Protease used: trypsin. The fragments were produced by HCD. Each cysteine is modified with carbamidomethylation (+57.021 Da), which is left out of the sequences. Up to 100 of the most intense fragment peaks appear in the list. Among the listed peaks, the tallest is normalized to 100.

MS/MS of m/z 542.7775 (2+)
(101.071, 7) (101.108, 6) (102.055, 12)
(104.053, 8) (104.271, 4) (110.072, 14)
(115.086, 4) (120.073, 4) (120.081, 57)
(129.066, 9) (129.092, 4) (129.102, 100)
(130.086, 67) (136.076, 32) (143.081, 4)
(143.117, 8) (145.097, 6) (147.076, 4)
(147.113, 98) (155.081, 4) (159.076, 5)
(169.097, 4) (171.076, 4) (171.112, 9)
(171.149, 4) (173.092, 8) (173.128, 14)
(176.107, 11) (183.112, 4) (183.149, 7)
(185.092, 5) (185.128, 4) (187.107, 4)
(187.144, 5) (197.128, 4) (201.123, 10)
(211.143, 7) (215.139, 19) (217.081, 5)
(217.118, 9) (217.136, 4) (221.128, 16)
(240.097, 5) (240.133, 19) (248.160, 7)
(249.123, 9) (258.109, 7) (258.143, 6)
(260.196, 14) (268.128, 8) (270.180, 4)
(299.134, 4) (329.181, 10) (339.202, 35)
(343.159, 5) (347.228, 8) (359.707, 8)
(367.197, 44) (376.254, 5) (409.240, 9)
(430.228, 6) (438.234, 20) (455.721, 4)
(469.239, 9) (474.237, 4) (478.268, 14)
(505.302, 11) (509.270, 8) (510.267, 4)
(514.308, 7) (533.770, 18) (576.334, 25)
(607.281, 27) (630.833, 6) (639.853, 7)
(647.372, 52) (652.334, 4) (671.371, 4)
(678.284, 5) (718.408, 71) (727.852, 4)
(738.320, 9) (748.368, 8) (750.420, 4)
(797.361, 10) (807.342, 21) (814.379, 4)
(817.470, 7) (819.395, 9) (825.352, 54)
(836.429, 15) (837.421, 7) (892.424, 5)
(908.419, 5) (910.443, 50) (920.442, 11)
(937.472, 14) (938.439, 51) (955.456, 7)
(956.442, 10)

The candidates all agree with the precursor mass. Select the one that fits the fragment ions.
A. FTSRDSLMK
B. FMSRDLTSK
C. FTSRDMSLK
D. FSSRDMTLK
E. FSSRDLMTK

C, FTSRDMSLK. How many b and y ions does each candidate match? 8 for A, 4 for B, 12 for C, 6 for D and 5 for E.

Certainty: firm
Assignments: y1-H2O = 129.102, y1 = 147.113, y1-NH3 = 130.086, Imm-F = 120.081, b7 = 825.352, b8 = 938.439, a8 = 910.443, b5 = 607.281, b7-H2O = 807.342, prec-H2O^2+ = 533.770, a2 = 221.128, y7 = 836.429, y4 = 478.268, y2 = 260.196, y8 = 937.472, a7 = 797.361, b2 = 249.123, b6 = 738.320, y7-NH3 = 819.395, y8^2+ = 469.239, Imm-M = 104.053, y3 = 347.228, Imm-K = 101.108